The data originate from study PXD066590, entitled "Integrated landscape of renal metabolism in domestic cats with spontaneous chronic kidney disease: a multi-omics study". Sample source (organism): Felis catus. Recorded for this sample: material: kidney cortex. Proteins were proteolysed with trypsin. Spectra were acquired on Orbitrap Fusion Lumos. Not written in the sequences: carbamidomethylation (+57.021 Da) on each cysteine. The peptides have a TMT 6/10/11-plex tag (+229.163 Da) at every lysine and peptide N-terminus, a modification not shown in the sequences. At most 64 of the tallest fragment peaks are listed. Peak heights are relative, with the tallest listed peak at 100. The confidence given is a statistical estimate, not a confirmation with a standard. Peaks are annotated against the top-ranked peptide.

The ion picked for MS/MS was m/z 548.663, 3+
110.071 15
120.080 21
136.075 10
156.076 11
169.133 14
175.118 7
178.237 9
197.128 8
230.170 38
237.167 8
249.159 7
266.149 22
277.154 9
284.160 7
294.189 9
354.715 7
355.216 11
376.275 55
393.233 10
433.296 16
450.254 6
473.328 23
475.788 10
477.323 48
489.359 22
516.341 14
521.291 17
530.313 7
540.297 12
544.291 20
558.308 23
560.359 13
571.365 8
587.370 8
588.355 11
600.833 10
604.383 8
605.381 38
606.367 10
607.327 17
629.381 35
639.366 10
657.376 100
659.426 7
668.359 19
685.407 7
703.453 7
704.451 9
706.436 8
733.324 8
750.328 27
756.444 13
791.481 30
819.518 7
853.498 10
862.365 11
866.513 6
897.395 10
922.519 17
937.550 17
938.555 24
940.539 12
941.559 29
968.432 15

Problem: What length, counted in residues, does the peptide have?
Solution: A total of 12 residues.

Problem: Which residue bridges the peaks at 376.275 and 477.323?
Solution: gap=101.048; residue=threonine (T); residue mass=101.048

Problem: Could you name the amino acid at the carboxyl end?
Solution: Lysine (K).

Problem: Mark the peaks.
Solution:
ion	m/z
y1	376.275
y2	477.323
y3	605.381
y4	704.451
y5	791.481
b4	558.308
b5	657.376
b7	853.498
y3-H2O	587.370
y3-NH3	588.355
y3-H2O++	294.189
b4-H2O	540.297
b5-H2O	639.366
b8-H2O	922.519
a4	530.313
a5	629.381
internal PSV-H2O	266.149
internal PSV	284.160
intact tag	230.170

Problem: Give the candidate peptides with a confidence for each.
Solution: SGPSVPVSVQTK
Confidence in the match: 99%
Other possibilities: -